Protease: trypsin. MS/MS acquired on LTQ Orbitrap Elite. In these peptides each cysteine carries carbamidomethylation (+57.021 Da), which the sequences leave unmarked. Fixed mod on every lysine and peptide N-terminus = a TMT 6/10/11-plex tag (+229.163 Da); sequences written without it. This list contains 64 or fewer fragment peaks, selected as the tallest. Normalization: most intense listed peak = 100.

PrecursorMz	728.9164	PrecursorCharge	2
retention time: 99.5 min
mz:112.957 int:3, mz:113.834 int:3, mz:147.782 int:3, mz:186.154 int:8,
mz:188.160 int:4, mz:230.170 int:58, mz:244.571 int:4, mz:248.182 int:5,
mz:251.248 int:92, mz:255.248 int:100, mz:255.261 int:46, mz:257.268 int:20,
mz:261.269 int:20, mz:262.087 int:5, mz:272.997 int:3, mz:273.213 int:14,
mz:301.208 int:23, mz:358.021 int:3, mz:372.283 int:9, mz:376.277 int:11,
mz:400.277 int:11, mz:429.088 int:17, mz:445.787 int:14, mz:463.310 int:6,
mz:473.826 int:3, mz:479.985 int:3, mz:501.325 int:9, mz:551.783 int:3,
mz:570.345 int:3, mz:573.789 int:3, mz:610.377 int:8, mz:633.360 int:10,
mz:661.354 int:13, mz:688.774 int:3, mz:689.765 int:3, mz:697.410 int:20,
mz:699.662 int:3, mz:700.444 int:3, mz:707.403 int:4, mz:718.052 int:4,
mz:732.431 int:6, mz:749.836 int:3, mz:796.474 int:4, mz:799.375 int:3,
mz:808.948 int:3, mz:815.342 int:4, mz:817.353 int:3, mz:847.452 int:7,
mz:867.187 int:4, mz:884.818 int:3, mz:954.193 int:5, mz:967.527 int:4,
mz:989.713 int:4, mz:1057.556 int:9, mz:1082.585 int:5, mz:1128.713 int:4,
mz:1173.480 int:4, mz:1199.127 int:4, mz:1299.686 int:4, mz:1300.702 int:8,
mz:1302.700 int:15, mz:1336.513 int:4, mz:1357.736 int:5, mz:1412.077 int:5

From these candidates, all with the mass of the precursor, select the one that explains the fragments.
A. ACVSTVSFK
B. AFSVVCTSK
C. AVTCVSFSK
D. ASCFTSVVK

Answer C: AVTCVSFSK. The b and y ion matches total 4 for A, 3 for B, 11 for C and 2 for D.

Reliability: 0.99
Assignments: {"376.277": "y1 +K", "463.310": "y2 +S", "610.377": "y3 +F", "697.410": "y4 +S", "796.474": "y5 +V", "1057.556": "y7 +TC", "301.208": "b1 +A", "400.277": "b2 +V", "501.325": "b3 +T", "661.354": "b4 +C", "847.452": "b6 +VS", "273.213": "a1", "372.283": "a2", "633.360": "a4", "230.170": "cleaved tag"}